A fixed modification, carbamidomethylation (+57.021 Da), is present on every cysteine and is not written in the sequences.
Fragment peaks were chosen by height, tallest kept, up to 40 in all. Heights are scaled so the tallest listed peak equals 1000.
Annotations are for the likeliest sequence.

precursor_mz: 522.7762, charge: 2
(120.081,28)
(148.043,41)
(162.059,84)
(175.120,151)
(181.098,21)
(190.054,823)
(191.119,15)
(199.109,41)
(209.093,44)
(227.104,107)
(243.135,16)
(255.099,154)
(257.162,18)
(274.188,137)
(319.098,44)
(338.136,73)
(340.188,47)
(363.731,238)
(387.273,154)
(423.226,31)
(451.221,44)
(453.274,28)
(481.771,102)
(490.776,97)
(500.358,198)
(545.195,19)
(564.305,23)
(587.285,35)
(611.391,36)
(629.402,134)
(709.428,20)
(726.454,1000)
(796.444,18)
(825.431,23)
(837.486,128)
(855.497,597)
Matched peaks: 162.059 [a1]; 175.120 [y1]; 190.054 [b1]; 199.109 [int. EP-CO]; 209.093 [int. EP-H2O]; 227.104 [int. EP]; 243.135 [int. EL]; 255.099 [b2-CH4SO]; 257.162 [y2-NH3]; 274.188 [y2]; 319.098 [b2]; 340.188 [int. PEL]; 363.731 [y6 2+]; 387.273 [y3]; 453.274 [int. PELL]; 490.776 [parent-CH4SO 2+]; 500.358 [y4]; 545.195 [b4]; 611.391 [y5-H2O]; 629.402 [y5]; 709.428 [y6-NH3]; 726.454 [y6]; 837.486 [y7-H2O]; 855.497 [y7]
Candidates, best first:
1) [Acetyl]-M[Oxidation]EPELLVR 99%
Molecular formula: C45H77N11O15S | Calculated mass: 1043.5321 Da | Mass error: +5.5 ppm | Matched intensity: 90% | Protein: IQ domain-containing protein C (IQCC, Q4KMZ1) | Position in protein: 1-8 | Precursor neutral mass: 1043.538 Da | Residues whose order the peaks leave open: none

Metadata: The analysed material came from Homo sapiens. The digest was prepared with trypsin. Ions fragmented via HCD.